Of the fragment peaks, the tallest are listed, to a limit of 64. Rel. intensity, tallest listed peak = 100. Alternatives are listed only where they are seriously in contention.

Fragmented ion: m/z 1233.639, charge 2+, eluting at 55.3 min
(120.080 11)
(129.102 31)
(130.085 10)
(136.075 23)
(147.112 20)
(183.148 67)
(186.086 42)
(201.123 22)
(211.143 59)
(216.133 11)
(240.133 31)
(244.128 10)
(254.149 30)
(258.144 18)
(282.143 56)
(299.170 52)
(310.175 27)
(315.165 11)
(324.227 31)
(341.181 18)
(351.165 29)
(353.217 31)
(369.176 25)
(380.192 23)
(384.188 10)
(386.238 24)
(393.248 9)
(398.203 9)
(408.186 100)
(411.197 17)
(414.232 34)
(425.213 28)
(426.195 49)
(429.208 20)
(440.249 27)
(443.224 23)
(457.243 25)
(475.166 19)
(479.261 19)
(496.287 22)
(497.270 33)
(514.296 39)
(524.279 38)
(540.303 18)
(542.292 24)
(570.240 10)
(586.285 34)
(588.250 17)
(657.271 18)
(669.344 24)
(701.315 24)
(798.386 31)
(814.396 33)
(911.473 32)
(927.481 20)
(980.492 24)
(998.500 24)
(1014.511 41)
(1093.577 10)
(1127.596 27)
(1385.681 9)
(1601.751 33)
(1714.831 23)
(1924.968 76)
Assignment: QGLSGVPILSEEELSLLDEFYK
Estimated probability: 0.99
Mods: none; Chemical formula: C112H176N24O38; Calculated mass: 2465.2577 Da; Bonds covered: 16 of 21; From protein: Caprin-1 (Caprin1, Q60865); Neutral mass: 2465.263 Da; Residues the ladder does not order: Q1-G2, S4-G5, P7-I8, S10-E11
Annotation: Imm-F (120.080) | y1-H2O (129.102) | y1-NH3 (130.085) | Imm-Y (136.075) | y1 (147.112) | int(PI-CO) (183.148) | b2 (186.086) | int(LS) (201.123) | int(PI) (211.143) | int(GLS-H2O) (240.133) | int(SGV) (244.128) | int(GVP) (254.149) | int(GLS) (258.144) | b3-NH3 (282.143) | b3 (299.170) | y2 (310.175) | int(GLSG) (315.165) | int(PIL) (324.227) | int(SGVP) (341.181) | b4-NH3 (369.176) | b5-H2O (425.213) | b5-NH3 (426.195) | b5 (443.224) | y3 (457.243) | int(SEEE) (475.166) | a6 (514.296) | b6-H2O (524.279) | int(PILSE) (540.303) | b6 (542.292) | y4 (586.285) | int(PILSEE) (669.344) | y5 (701.315) | y6 (814.396) | y7 (927.481) | y8 (1014.511) | y9 (1127.596) | y11 (1385.681) | y13 (1601.751) | y14 (1714.831) | y16 (1924.968)

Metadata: Taxon: Mus musculus. Recorded for this sample: strain: Neuro-2a; material: cell lysate pulldown; genotype: GFP-ataxin-1[85Q] expression; treatment: arsenite; dose: 300 uM; time: 1 h arsenite after 24 h transfection; extract: GFP-trap pulldown. Digestion of the proteins employed trypsin. The spectra were recorded on Q Exactive.